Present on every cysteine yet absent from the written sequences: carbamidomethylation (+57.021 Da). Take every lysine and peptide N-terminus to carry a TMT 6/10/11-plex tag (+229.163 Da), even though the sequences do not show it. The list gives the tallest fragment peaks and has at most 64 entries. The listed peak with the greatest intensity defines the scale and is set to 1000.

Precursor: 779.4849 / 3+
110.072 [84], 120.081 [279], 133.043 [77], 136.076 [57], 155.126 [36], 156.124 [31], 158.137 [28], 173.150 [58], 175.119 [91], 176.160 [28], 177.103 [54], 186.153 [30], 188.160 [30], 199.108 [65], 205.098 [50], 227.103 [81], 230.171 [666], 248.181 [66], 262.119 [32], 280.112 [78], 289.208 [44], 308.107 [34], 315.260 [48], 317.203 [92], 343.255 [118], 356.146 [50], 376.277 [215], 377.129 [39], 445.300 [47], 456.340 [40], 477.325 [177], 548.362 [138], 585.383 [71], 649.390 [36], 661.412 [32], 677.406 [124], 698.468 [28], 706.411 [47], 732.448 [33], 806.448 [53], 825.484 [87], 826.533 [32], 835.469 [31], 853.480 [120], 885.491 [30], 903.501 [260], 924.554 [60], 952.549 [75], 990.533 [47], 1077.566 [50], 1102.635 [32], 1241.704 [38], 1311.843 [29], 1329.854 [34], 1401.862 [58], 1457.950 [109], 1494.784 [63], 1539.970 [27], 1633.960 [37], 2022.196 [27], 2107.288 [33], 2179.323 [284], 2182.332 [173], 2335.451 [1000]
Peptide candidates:
* SLCEKAKEILTK | 90%
Modified residues: only the fixed ones | Molecular formula: C93[13C]16H190N20[15N]4O28S | Precursor mass error: +0.4 ppm | Matched intensity: 21% | Backbone bonds with an ion: 4 of 11 | Source protein: Serine/threonine-protein phosphatase 2A catalytic subunit alpha isoform (PPP2CA, P67775) | Location: 30-41 | Neutral mass: 2335.433 Da | Order not fixed by the main ion series: L2-E8
Peak annotations: 376.277 is y1, 477.325 is y2, 317.203 is b1, 1633.960 is b8, 289.208 is a1, 133.043 is C(cam) immonium, 230.171 is whole tag

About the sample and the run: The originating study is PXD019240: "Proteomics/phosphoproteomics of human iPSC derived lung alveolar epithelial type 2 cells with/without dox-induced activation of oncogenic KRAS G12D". In terms of species, the sample is from Homo sapiens. Sample conditions: strain: iPSC line with NKX2-1 GFP and SFTPC tdTomato reporters; material: iPSC-derived alveolar epithelial type 2 cells; genotype: doxycycline-inducible KRAS G12D in AAVS1; extract: whole proteome; tmt mix: doxycycline vs vehicle. Digestion was done with trypsin. Measurements were performed with Q Exactive HF-X as the instrument. Fragment m/z values are singly charged equivalents where a charge could be assigned, and as recorded otherwise.